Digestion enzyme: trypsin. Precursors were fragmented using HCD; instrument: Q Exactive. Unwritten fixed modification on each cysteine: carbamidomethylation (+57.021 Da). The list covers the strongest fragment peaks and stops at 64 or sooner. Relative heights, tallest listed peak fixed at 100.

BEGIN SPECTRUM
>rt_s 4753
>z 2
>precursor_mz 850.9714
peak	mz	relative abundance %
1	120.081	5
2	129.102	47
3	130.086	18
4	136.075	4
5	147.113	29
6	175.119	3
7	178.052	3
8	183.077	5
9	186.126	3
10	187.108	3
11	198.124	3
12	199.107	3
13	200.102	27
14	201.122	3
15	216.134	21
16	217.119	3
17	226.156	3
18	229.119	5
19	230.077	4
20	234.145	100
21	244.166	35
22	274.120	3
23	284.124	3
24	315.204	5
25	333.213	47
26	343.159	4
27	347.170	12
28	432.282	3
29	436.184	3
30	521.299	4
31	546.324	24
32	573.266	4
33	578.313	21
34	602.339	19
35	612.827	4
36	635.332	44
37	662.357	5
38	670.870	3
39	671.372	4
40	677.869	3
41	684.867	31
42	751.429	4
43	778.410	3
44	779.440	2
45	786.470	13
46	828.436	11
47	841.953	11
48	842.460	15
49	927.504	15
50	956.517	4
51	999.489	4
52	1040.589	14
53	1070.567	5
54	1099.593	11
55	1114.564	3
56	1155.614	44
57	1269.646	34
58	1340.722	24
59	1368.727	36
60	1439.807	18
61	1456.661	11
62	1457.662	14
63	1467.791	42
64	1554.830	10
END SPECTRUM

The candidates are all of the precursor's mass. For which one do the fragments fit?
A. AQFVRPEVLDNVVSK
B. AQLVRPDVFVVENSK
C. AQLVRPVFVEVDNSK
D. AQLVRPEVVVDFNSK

The answer is AQFVRPEVLDNVVSK, option A. Matching the b and y ions to the spectrum gives 20 for A, 6 for B, 6 for C and 7 for D.

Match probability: 0.99
Annotation:
ion	m/z
y1 +K	147.113
y2 +S	234.145
y3 +V	333.213
y4 +V	432.282
y5 +N	546.324
y10	1099.593
y13²⁺ +FVR	751.429
b2 +AQ	200.102
b3 +F	347.170
b5 +VR	602.339
b7 +PE	828.436
b8 +V	927.504
b9 +L	1040.589
b10 +D	1155.614
b10²⁺	578.313
b11²⁺ +N	635.332
b12 +V	1368.727
b12²⁺	684.867
b13 +V	1467.791
b14 +S	1554.830
y1-H2O	129.102
y1-NH3	130.086
y2-H2O	216.134
y2-NH3	217.119
y3-H2O	315.204
b2-NH3	183.077
a12	1340.722
a13	1439.807
parent-NH3²⁺	842.460
int. VS	187.108
int. EV-CO	201.122
int. EV	229.119
int. DN	230.077
int. LDN	343.159
imm. F	120.081